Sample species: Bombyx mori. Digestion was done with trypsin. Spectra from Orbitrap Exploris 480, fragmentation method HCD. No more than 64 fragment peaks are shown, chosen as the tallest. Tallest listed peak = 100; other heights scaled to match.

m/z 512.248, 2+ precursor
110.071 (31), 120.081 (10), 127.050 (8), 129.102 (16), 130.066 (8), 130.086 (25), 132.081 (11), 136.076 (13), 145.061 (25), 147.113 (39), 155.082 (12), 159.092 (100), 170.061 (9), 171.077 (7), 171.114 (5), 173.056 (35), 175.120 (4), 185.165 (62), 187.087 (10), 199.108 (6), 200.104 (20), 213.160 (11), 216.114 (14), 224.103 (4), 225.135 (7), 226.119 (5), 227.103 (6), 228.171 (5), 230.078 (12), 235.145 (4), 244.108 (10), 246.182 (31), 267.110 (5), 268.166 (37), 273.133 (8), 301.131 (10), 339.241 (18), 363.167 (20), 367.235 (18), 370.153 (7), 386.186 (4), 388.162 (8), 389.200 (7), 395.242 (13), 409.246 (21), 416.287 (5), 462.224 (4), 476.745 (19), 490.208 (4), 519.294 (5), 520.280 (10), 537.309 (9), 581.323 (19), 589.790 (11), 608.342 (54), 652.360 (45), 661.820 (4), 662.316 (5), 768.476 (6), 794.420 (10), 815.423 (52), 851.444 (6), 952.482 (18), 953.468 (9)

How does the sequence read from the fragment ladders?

At charge 2+, a precursor m/z of 512.248 gives a neutral mass of 1022.481 Da.

y series, read from the C-terminus, beginning at water plus a proton (19.018):
y1 147.113: +128.095 = K
y2 246.182: +99.069 = V
y3 409.246: +163.064 = Y
y4 537.309: +128.063 = Q
y5 608.342: +71.033 = A
y6 794.420: +186.078 = W
y7 851.444: +57.024 = G
From the end of the y ladder to the whole peptide (MH+): 172.04 = perhaps D + G (order unknown)

Here is the b series, read from the N-terminus and starting from a proton (1.007):
b2 173.056: +172.049 = perhaps D + G (order unknown)
b3 230.078: +57.022 = G

Reading, N- to C-terminus: [172.049 Da]GWAQYVK (unresolved stretches are given as masses).

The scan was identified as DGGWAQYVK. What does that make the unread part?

172.049: DG, 172.048 by calculation
Peptide mass: 1022.482 Da (calculated).

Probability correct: 99%
Fragment annotation:
m/z 129.102: y1-H2O
m/z 130.086: y1-NH3
m/z 136.076: Y immonium
m/z 145.061: a2
m/z 147.113: y1
m/z 159.092: W immonium
m/z 173.056: b2
m/z 228.171: y2-H2O
m/z 230.078: b3
m/z 246.182: y2
m/z 301.131: int(GGW)
m/z 363.167: int(AQY)
m/z 386.186: int(WAQ)
m/z 389.200: y6-NH3++
m/z 409.246: y3
m/z 519.294: y4-H2O
m/z 520.280: y4-NH3
m/z 537.309: y4
m/z 608.342: y5
m/z 794.420: y6
m/z 851.444: y7